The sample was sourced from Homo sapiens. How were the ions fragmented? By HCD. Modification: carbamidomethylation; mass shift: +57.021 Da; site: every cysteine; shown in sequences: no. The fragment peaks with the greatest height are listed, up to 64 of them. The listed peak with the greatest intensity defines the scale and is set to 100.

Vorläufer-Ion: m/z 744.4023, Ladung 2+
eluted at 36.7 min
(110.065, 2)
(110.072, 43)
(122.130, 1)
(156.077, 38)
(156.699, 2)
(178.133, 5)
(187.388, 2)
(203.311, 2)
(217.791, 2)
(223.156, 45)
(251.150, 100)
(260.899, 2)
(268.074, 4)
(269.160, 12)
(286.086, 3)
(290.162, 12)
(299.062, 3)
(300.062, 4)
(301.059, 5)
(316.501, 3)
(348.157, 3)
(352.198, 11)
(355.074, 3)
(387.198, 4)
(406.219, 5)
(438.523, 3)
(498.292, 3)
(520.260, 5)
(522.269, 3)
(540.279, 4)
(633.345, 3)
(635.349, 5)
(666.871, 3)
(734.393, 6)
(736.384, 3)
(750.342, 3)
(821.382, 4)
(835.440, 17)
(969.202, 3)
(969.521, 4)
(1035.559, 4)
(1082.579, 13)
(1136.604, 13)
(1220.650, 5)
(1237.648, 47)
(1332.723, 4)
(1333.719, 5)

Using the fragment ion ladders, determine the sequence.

For the precursor at m/z 744.4023 in charge state 2+, the neutral mass is 1486.790 Da.

Starting from water plus a proton (19.018), the y series reads from the C-terminus:
y1 156.077: +137.059 = H
y2 269.160: +113.083 = L/I
y3 406.219: +137.059 = H
y4 520.260: +114.041 = N
y5 633.345: +113.085 = L/I
y6 734.393: +101.048 = T
y7 835.440: +101.047 = T
y9 1035.559: +200.119 = tentatively L/I + S, or T + V, order unknown
y10 1136.604: +101.045 = T
y11 1237.648: +101.044 = T
From the last y ion to the whole peptide (MH+): 250.15 = tentatively H + L/I, order unknown

b series, reading in from the N-terminus, initial value a proton (1.007):
b2 251.150: +250.143 = tentatively H + L/I, order unknown
b3 352.198: +101.048 = T
b5 540.279: +188.081 = tentatively G + M, or S + T, order unknown
b(n) 1082.579: +542.300 = a stretch of undetermined residues
b(n) 1332.723: +250.144 = tentatively H + L/I, order unknown
Delta mass, final b ion to full peptide (MH+ minus water): 137.06 = H

Across the two ladders, b 540.279 to the complement of y 1035.559: 87.03 = S
Across the two ladders, b 540.279 to the complement of y 835.440: 113.09 = L/I

Result: {250.143}TTSLTTLNHLH, incomplete where a mass is shown. Any L could be I.

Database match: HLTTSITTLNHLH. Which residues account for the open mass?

HL weighs 250.143, for the gap of 250.143.
Total: 1486.789 Da calculated, 1486.790 Da from the precursor.

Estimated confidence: firm
Identified fragments: 110.072: imm H, 156.077: y1, 223.156: a2, 251.150: b2, 269.160: y2, 352.198: b3, 406.219: y3, 520.260: y4, 522.269: b5-H2O, 540.279: b5, 633.345: y5, 635.349: b6-H2O, 666.871: b12^2, 734.393: y6, 835.440: y7, 1035.559: y9, 1082.579: b10, 1136.604: y10, 1237.648: y11, 1332.723: b12, 1333.719: y12-NH3